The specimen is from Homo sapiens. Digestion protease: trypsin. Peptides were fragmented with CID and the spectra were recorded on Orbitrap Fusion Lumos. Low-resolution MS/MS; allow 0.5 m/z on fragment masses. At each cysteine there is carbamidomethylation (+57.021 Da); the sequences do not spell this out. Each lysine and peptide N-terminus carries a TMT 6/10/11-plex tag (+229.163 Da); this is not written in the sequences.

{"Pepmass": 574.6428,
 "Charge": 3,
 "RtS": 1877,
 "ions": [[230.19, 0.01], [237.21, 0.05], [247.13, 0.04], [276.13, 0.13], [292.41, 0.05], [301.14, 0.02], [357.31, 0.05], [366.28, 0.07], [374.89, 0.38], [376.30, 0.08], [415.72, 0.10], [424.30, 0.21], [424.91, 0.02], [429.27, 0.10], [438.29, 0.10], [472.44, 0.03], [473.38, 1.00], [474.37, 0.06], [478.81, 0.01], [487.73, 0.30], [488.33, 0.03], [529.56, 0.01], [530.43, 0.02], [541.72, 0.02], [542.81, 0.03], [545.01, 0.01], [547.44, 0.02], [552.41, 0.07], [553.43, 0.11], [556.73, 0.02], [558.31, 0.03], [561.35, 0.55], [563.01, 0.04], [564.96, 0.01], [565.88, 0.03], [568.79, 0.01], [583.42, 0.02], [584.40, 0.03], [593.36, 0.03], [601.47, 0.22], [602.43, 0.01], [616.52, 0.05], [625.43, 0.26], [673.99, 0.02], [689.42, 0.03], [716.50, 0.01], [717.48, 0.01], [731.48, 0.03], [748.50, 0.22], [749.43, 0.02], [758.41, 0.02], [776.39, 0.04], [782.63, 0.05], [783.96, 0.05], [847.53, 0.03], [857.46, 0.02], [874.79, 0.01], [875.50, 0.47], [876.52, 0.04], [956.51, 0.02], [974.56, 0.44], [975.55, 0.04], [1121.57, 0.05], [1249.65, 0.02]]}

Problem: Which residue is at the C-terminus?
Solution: That is lysine (K).

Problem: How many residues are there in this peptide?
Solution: 11 residues long.

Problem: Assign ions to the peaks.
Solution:
y1 +K: 376.30
y2 +P: 473.38
y3 +Q: 601.47
y4 +M[Oxidation]: 748.50
y4^2: 374.89
y5 +V: 847.53
y5^2: 424.30
b4: 689.42
b5 +S: 776.39
b6 +V: 875.50
b6^2: 438.29
b7 +V: 974.56
b7^2: 487.73
b8 +M[Oxidation]: 1121.57
b8^2: 561.35
y3-NH3: 584.40
y4-NH3: 731.48
y8-H2O^2: 565.88
b5-H2O: 758.41
b6-H2O: 857.46
b6-H2O^2: 429.27
b8-H2O^2: 552.41
y5-NH3^2 or y5-H2O^2: 415.72
y9^2 or b9^2: 625.43
y2 iso1: 474.37
y3 iso1: 602.43
y4 iso1: 749.43
b6 iso1: 876.52
b7 iso1: 975.55

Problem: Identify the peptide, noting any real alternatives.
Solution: ENTDSVVM[Oxidation]QPK (prob. 0.99)

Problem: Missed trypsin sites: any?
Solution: None present.

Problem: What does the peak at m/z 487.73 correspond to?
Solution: mz=487.73; ion=b7^2; description=the first 7 residues (ENTDSVV), charge 2+